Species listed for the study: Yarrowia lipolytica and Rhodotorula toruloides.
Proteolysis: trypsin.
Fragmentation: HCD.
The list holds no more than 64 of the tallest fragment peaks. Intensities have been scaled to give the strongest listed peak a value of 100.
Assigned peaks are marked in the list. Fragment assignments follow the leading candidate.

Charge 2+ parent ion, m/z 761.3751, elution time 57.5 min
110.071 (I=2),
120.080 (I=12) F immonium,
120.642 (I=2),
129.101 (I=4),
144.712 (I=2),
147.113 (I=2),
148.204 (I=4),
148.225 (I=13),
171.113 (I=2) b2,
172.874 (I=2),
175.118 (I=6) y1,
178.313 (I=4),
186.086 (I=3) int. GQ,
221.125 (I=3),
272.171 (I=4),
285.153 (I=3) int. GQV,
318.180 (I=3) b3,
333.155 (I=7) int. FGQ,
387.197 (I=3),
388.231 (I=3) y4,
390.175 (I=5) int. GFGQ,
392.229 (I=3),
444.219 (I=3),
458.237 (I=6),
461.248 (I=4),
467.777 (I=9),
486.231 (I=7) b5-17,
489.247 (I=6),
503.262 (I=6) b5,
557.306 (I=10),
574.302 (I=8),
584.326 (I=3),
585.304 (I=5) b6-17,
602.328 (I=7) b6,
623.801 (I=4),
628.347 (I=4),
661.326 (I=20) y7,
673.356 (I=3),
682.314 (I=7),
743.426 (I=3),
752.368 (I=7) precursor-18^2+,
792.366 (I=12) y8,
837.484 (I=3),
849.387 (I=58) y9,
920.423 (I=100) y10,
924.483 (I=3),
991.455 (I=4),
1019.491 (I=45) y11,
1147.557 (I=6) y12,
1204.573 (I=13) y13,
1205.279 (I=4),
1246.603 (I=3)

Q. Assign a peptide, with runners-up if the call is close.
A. LGFGQVAGMSGEAAAR
P(correct): 99%
Alternatives: none

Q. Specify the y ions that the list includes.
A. y1, y4, y7, y8, y9, y10, y11, y12 and y13.